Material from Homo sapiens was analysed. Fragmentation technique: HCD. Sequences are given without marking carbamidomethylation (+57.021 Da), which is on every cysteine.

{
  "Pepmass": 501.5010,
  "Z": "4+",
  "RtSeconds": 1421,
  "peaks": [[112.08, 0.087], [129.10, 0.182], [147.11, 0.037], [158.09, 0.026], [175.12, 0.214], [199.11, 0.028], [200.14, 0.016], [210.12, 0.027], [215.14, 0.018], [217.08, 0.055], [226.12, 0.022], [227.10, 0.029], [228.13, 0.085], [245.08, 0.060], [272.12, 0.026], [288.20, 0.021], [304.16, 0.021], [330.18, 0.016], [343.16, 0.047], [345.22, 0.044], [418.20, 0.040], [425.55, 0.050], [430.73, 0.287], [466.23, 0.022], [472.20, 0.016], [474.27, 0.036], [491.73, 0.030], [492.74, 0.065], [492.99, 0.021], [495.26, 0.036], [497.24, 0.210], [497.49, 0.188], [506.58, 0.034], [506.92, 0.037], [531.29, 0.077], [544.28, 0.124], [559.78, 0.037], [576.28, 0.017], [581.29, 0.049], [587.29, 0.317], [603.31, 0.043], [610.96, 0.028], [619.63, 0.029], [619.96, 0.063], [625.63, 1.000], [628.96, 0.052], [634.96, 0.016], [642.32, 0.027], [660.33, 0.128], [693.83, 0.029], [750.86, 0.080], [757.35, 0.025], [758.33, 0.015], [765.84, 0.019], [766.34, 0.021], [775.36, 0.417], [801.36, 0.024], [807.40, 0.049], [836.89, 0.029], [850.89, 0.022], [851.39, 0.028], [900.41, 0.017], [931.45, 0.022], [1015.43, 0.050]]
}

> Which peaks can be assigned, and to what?
175.12 y1 +R, 345.22 y3 +AV, 474.27 y4 +E, 603.31 y5 +E, 430.73 y7++ +TR, 495.26 y8++ +E, 559.78 y9++ +E, 425.55 y10+++ +R, 506.58 y12+++ +NE, 544.28 y13+++ +L, 587.29 y14+++ +E, 625.63 y15+++ +D, 158.09 y1-NH3, 693.83 y11-NH3++, 750.86 y12-NH3++, 807.40 y13-NH3++, 226.12 b2-H2O, 227.10 b2-NH3, 497.24 precursor-NH3++++, 200.14 internal LN-CO, 217.08 internal DE-CO, 228.13 internal LN, 245.08 internal DE, 472.20 internal DELN, 497.49 precursor-NH3++++ iso1, 506.92 y12+++ iso1

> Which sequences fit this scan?
#1 KDELNEREETREEAVR (near certain)

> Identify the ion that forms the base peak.
It is y15+++ at m/z 625.63: the last 15 residues (DELNEREETREEAVR), charge 3+.

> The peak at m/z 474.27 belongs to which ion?
The peak at m/z 474.27 comes from y4, that is, the last 4 residues (EAVR), charge 1+.